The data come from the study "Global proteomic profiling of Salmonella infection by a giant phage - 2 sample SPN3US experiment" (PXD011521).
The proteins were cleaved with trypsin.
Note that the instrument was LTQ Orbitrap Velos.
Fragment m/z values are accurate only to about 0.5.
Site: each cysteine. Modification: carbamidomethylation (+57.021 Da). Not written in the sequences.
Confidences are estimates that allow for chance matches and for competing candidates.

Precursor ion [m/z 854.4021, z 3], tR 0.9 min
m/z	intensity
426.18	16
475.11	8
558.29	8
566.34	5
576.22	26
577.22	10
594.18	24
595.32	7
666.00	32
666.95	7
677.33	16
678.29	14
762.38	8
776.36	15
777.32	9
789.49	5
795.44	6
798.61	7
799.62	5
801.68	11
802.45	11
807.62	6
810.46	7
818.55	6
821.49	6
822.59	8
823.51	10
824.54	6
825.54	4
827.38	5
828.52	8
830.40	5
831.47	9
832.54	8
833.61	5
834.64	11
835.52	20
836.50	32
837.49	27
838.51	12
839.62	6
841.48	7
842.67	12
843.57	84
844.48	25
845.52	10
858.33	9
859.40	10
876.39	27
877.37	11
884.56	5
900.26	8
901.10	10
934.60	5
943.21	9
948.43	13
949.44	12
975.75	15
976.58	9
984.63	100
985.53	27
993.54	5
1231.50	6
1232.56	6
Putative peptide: VTETYPANPNGSPDGITAVTTENGR - fairly high
Bonds covered: 9 of 24
Precursor neutral mass: 2560.184 Da
Peak identities: 475.11 -> y4, 558.29 -> y5-H2O, 576.22 -> y5, 577.22 -> y5 isotope, 594.18 -> b5, 595.32 -> b5 isotope, 666.00 -> y13(2+), 677.33 -> y6, 762.38 -> b7, 776.36 -> y7, 777.32 -> y7 isotope, 830.40 -> y8-NH3, 843.57 -> y17(2+), 858.33 -> b8-H2O or b17(2+), 859.40 -> b8-NH3, 876.39 -> b8, 877.37 -> b8 isotope, 884.56 -> b18-H2O(2+), 943.21 -> b19(2+), 948.43 -> y9, 984.63 -> y20(2+), 993.54 -> b20(2+)